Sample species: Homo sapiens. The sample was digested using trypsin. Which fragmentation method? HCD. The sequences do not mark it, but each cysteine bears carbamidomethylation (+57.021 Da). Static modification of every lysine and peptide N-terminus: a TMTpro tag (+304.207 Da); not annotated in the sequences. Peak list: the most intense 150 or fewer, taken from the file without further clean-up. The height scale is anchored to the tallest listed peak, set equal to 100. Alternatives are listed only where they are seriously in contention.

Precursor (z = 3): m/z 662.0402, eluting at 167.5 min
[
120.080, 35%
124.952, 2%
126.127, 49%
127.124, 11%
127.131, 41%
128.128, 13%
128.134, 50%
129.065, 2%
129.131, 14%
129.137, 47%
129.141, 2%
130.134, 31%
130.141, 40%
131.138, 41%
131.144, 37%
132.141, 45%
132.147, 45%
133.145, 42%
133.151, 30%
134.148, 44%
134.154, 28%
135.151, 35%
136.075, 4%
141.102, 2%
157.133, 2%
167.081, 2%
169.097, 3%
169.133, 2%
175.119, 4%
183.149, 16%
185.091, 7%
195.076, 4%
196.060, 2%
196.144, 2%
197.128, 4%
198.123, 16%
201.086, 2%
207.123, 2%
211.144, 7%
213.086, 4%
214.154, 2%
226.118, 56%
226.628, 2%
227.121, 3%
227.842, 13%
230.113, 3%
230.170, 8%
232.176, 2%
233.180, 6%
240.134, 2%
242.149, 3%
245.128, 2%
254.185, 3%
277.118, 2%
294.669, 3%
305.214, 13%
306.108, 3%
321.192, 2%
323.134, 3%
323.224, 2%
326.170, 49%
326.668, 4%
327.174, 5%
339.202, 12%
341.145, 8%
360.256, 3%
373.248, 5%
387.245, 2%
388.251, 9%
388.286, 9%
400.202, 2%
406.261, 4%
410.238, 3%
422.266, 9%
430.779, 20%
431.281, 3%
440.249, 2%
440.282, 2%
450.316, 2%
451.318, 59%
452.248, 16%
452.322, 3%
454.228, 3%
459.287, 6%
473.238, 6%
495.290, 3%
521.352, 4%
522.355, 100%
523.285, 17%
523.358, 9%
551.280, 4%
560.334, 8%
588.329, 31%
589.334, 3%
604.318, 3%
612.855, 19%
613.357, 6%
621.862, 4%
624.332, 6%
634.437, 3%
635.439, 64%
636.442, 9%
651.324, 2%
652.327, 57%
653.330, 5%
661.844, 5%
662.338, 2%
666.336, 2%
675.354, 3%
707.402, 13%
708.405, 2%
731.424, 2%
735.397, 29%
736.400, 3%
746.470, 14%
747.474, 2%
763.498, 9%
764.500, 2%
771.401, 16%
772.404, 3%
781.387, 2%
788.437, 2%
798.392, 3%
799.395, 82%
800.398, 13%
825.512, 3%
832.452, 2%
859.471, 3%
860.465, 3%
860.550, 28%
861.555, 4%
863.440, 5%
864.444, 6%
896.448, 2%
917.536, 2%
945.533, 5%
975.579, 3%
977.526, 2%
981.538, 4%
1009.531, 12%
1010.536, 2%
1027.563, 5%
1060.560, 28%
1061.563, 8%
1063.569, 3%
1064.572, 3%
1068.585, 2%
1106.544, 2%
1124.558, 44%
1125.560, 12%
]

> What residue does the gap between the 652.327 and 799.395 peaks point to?
Peak-to-peak difference 147.068; matches phenylalanine (F), residue mass 147.068.

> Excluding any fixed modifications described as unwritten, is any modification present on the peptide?
Yes. Modification entry: oxidation on M1.

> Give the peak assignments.
451.318 = y1+ +K | 522.355 = y2+ +A | 635.439 = y3+ +L | 763.498 = y4+ +Q | 860.550 = y5+ +P | 430.779 = y5++ | 975.579 = y6+ +D | 452.248 = b1+ +M(ox) | 523.285 = b2+ +A | 652.327 = b3+ +E | 799.395 = b4+ +F | 896.448 = b5+ +P | 1009.531 = b6+ +L | 1124.558 = b7+ +D | 746.470 = y4-NH3+ | 422.266 = y5-NH3++ | 459.287 = b2-CH4SO+ | 588.329 = b3-CH4SO+ | 735.397 = b4-CH4SO+ | 781.387 = b4-H2O+ | 832.452 = b5-CH4SO+ | 945.533 = b6-CH4SO+ | 1060.560 = b7-CH4SO+ | 1106.544 = b7-H2O+ | 495.290 = a2+ | 624.332 = a3+ | 771.401 = a4+ | 981.538 = a6+ | 183.149 = int PL-CO | 185.091 = int DP-CO | 198.123 = int PQ-CO | 201.086 = int AE | 211.144 = int PL | 213.086 = int DP | 214.154 = int QL-CO | 226.118 = int PQ | 242.149 = int QL | 245.128 = int FP | 277.118 = int EF | 326.170 = int PLD | 339.202 = int PQL | 341.145 = int DPQ | 410.238 = int PQLA | 454.228 = int LDPQ | 473.238 = int FPLD | 551.280 = int PLDPQ | 120.080 = Imm-F | 305.214 = intact tag | 126.127 = reporter ion | 127.124 = reporter ion | 127.131 = reporter ion | 128.128 = reporter ion | 128.134 = reporter ion | 129.131 = reporter ion | 129.137 = reporter ion | 129.141 = reporter ion | 130.134 = reporter ion | 130.141 = reporter ion | 131.138 = reporter ion | 131.144 = reporter ion | 132.141 = reporter ion | 132.147 = reporter ion | 133.145 = reporter ion | 133.151 = reporter ion | 134.148 = reporter ion | 134.154 = reporter ion | 135.151 = reporter ion | 227.121 = int PQ 13C | 327.174 = int PLD 13C | 431.281 = y5++ 13C | 452.322 = y1+ 13C | 523.358 = y2+ 13C | 589.334 = b3-CH4SO+ 13C | 636.442 = y3+ 13C | 653.330 = b3+ 13C | 736.400 = b4-CH4SO+ 13C | 747.474 = y4-NH3+ 13C | 764.500 = y4+ 13C | 772.404 = a4+ 13C | 800.398 = b4+ 13C | 861.555 = y5+ 13C | 1010.536 = b6+ 13C | 1061.563 = b7-CH4SO+ 13C | 1125.560 = b7+ 13C

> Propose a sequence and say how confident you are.
* M(ox)AEFPLDPQLAK (prob. 99%)

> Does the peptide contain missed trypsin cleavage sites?
There are none.

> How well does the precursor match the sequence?
Calc. m/z 662.0405, error -0.4 ppm.